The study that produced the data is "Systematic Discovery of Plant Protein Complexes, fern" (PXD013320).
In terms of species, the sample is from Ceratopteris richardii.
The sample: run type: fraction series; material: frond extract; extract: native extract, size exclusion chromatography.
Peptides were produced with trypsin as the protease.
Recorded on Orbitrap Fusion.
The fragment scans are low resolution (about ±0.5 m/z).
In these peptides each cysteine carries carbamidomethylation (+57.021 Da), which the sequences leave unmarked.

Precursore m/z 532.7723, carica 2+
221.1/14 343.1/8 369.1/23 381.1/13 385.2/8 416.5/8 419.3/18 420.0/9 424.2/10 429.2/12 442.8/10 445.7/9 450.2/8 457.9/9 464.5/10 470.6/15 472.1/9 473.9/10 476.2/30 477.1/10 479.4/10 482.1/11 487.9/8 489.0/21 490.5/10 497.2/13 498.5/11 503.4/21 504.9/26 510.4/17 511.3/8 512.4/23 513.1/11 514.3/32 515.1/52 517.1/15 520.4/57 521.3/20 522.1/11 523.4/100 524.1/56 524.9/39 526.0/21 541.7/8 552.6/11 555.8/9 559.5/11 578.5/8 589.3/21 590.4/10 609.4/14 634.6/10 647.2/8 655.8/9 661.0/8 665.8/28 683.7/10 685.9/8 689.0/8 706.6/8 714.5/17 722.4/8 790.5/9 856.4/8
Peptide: [Acetyl]-AFTNIGASNK [weak]
Precursor neutral mass: 1063.530 Da
Annotated peaks:
221.1/14 [?] 343.1/8 [?] 369.1/23 [?] 381.1/13 [?] 385.2/8 [?] 416.5/8 [?] 419.3/18 [y4] 420.0/9 [?] 424.2/10 [?] 429.2/12 [?] 442.8/10 [?] 445.7/9 [?] 450.2/8 [?] 457.9/9 [?] 464.5/10 [?] 470.6/15 [?] 472.1/9 [?] 473.9/10 [?] 476.2/30 [b4 or y5] 477.1/10 [?] 479.4/10 [?] 482.1/11 [?] 487.9/8 [?] 489.0/21 [?] 490.5/10 [?] 497.2/13 [?] 498.5/11 [?] 503.4/21 [?] 504.9/26 [?] 510.4/17 [?] 511.3/8 [?] 512.4/23 [?] 513.1/11 [?] 514.3/32 [?] 515.1/52 [?] 517.1/15 [?] 520.4/57 [?] 521.3/20 [?] 522.1/11 [?] 523.4/100 [precursor-H2O 2+] 524.1/56 [?] 524.9/39 [?] 526.0/21 [?] 541.7/8 [?] 552.6/11 [?] 555.8/9 [?] 559.5/11 [?] 578.5/8 [?] 589.3/21 [y6 or b5] 590.4/10 [?] 609.4/14 [?] 634.6/10 [?] 647.2/8 [?] 655.8/9 [?] 661.0/8 [?] 665.8/28 [?] 683.7/10 [?] 685.9/8 [?] 689.0/8 [?] 706.6/8 [?] 714.5/17 [?] 722.4/8 [?] 790.5/9 [?] 856.4/8 [?]